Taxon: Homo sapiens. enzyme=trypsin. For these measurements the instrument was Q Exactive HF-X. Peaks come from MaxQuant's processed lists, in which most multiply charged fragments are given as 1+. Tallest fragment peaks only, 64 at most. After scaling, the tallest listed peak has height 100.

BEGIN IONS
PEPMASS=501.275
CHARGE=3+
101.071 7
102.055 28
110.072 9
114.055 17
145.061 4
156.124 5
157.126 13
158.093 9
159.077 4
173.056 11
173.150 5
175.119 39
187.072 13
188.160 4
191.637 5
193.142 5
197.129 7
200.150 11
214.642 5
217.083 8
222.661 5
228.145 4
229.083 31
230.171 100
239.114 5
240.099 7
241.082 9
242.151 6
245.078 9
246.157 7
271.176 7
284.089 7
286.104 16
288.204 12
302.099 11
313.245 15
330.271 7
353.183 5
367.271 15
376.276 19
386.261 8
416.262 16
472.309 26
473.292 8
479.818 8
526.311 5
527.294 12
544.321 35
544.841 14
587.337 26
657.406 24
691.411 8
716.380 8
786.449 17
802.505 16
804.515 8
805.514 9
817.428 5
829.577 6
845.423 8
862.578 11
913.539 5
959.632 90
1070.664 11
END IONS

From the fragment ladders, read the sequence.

A precursor at m/z 501.275 with charge 3+ means a neutral mass of 1500.803 Da.

y ladder as read from the C-terminus, with water plus a proton (19.018) as the base:
y1 175.119: +156.101 = R
y2 288.204: +113.085 = L/I
y3 416.262: +128.058 = Q
y4 544.321: +128.059 = Q
y5 657.406: +113.085 = L/I
y6 786.449: +129.043 = E
From the final y ion to the full peptide (MH+): 715.36 = a gap that this step does not resolve

Reading from the N-terminal end, the b series starts at a proton (1.007):
b2 472.309: +471.302 = possibly K(+229.16) + N
b3 587.337: +115.028 = D
b4 716.380: +129.043 = E
b5 845.423: +129.043 = E

Together the steps give {471.302}DEELQQLR, with each open stretch written as its mass. Mass does not tell L from I, so L stands for either.

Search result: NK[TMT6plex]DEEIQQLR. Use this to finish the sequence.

The gap of 471.302 is NK[TMT6plex], calculated 471.301.
Total: 1500.810 Da calculated, 1500.803 Da from the precursor.

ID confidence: 99%
Annotation: {"immonium Q": 101.071, "immonium E": 102.055, "y1-NH3": 158.093, "y1": 175.119, "b2-NH3²⁺": 228.145, "intact tag": 230.171, "y2-NH3": 271.176, "y2": 288.204, "y3": 416.262, "b2": 472.309, "y4-H2O": 526.311, "y4-NH3": 527.294, "y4": 544.321, "b3": 587.337, "y5": 657.406, "b4": 716.380, "y6": 786.449, "a5": 817.428, "b5": 845.423}